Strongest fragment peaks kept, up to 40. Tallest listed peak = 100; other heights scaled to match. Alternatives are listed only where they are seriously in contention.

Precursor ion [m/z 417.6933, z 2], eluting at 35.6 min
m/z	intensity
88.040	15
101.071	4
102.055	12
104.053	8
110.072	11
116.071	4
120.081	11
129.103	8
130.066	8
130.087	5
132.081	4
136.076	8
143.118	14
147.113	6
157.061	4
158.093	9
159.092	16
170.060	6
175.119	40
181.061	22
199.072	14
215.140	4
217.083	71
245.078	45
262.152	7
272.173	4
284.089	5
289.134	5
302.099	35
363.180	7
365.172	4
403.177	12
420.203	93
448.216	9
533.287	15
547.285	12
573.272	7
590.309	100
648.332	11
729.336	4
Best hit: DEGIGGMR
Match confidence: 0.99
Lower-ranked matches: none in contention
Chemical formula: C32H55N11O13S | Theoretical neutral mass: 833.3702 Da | Precursor mass error: +2.3 ppm | Intensity explained: 70% | Protein: La ribonucleoprotein 6, translational regulator a (larp6a, Q6PHD4) | Species: Danio rerio | Precursor neutral mass: 833.372 Da | Order taken from the database: D1-E2, G6-M7
Assignments: 175.12 = y1, 363.18 = y3, 420.20 = y4, 533.29 = y5, 590.31 = y6, 245.08 = b2, 302.10 = b3, 158.09 = y1-NH3, 289.13 = y2-NH3, 403.18 = y4-NH3, 284.09 = b3-H2O, 88.04 = a1, 217.08 = a2, 102.06 = imm(E), 104.05 = imm(M)

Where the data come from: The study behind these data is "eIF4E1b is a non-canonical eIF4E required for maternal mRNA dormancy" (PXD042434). Source species: Danio rerio. The study asks how the germline-specific cap-binding protein eIF4E1b stores and represses maternal mRNAs in zebrafish. Interaction partners were identified by anti-GFP immunoprecipitation with mass spectrometry from oocytes and embryos expressing GFP-tagged eIF4E1b or eIF4E1c, with wild-type lysates as bead controls. TMT proteomics of embryo stages and proteomics of mutant gonads were also performed. Digested with trypsin. Peptides were fragmented with HCD.